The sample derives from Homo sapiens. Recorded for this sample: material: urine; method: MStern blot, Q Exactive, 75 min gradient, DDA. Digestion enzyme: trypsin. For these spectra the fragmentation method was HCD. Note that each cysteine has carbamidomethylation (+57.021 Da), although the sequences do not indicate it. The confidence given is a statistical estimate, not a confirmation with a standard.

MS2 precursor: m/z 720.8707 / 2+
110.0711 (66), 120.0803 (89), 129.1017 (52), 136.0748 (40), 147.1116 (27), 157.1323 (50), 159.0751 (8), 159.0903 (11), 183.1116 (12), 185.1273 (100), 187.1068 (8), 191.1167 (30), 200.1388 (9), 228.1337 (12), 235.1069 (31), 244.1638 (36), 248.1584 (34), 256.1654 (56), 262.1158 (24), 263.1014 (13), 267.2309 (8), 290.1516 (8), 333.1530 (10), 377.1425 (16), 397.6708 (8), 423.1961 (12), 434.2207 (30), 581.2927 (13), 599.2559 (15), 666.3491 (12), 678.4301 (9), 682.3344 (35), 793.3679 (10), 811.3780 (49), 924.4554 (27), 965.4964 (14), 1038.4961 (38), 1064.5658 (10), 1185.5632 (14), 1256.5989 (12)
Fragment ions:
m/z 120.0803: imm F
m/z 129.1017: y1-H2O
m/z 147.1116: y1
m/z 157.1323: a2
m/z 185.1273: b2
m/z 200.1388: internal NI-CO
m/z 228.1337: internal NI
m/z 248.1584: y2
m/z 256.1654: b3
m/z 262.1158: internal FN
m/z 333.1530: y6-NH3(2+)
m/z 397.6708: y7-NH3(2+)
m/z 434.2207: y4
m/z 581.2927: y5
m/z 682.3344: y6
m/z 793.3679: y7-H2O
m/z 811.3780: y7
m/z 924.4554: y8
m/z 1038.4961: y9
m/z 1185.5632: y10
m/z 1256.5989: y11
Candidate peptides: {"IAAFNIQ(+0.98)TFGETK": "very high, 99%"}
Modifications: deamidation on Q7 | Formula: C66H101N15O21 | Mass error: -1.9 ppm | Share of listed intensity explained: 66% | Protein's organism: Homo sapiens | Neutral mass: 1439.727 Da